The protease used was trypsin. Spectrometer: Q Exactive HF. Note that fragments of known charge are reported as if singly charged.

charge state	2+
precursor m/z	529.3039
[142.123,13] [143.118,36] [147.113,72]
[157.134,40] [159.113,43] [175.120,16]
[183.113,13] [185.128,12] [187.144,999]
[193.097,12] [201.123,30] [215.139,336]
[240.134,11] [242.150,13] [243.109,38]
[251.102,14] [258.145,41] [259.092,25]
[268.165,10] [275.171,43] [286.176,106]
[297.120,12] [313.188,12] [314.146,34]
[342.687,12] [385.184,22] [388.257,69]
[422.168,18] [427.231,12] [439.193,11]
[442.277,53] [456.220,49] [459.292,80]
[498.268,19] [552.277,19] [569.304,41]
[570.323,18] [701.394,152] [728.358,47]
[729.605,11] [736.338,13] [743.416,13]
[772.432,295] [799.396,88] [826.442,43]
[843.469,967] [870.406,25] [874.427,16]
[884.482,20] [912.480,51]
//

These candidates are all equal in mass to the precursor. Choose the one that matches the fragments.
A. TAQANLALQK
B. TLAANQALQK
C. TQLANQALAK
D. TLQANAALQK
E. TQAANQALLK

Answer: B

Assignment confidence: 99%
Fragment assignments: [(147.113, "y1"), (275.171, "y2"), (388.257, "y3"), (459.292, "y4"), (701.394, "y6"), (772.432, "y7"), (843.469, "y8"), (215.139, "b2"), (286.176, "b3"), (258.145, "y2-NH3"), (570.323, "y5-NH3"), (342.687, "y6-NH3²⁺"), (826.442, "y8-NH3"), (268.165, "b3-H2O"), (187.144, "a2"), (157.134, "int(LA-CO)"), (185.128, "int(LA)"), (242.150, "int(LQ)"), (243.109, "int(NQ)"), (313.188, "int(QAL)"), (314.146, "int(ANQ)"), (385.184, "int(AANQ)"), (427.231, "int(NQAL)")]